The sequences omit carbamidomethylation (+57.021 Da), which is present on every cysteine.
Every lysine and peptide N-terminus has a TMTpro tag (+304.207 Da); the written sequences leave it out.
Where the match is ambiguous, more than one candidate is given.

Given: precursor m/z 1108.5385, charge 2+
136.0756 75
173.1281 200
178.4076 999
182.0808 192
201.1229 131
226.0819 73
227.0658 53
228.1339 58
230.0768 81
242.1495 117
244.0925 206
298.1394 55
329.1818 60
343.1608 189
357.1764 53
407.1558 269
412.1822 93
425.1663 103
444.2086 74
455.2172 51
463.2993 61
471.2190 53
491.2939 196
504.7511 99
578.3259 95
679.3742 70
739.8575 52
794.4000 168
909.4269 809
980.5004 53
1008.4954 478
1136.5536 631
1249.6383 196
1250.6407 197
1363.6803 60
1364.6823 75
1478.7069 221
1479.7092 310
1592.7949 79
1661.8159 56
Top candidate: WSTDDVQINDISLQDY - 99%
PTMs: only the fixed ones
Calculated mass: 2215.0605 Da
Precursor error: +0.9 ppm
Explained intensity: 77%
Backbone bonds with an ion: 12 of 15
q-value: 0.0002
Protein match: Small ribosomal subunit protein uS7 (RPS5, P46782)
Location: 23-38
Protein's organism: Homo sapiens
Precursor neutral mass: 2215.062 Da
Cleavage: one end was not made by the enzyme
Fragment ions:
* 136.0756 = imm Y
* 173.1281 = internal IS-CO
* 182.0808 = y1+
* 201.1229 = internal IS
* 228.1339 = internal VQ
* 230.0768 = internal ND
* 242.1495 = internal QI
* 244.0925 = internal QD
* 329.1818 = internal SLQ
* 343.1608 = internal DVQ
* 357.1764 = internal LQD
* 407.1558 = y3-H2O+
* 425.1663 = y3+
* 444.2086 = internal SLQD
* 463.2993 = a1+
* 471.2190 = internal QIND
* 491.2939 = b1+
* 578.3259 = b2+
* 679.3742 = b3+
* 794.4000 = b4+
* 909.4269 = b5+
* 980.5004 = a6+
* 1008.4954 = b6+
* 1136.5536 = b7+
* 1249.6383 = b8+
* 1250.6407 = b8+ isotope
* 1363.6803 = b9+
* 1364.6823 = b9+ isotope
* 1478.7069 = b10+
* 1479.7092 = b10+ isotope

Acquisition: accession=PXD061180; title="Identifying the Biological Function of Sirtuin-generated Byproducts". The sample under study is from Homo sapiens. Experimental condition: strain: HCT116; material: cell lysate; extract: soluble fraction after 48-58 °C heat gradient; multiplexed treatments: water control, O-acetyl-ADP-ribose, ADP-ribose, nicotinamide, NAD, AMP (1 mM each). enzyme=trypsin. The spectra come from Orbitrap Fusion Lumos, and fragmentation was by HCD.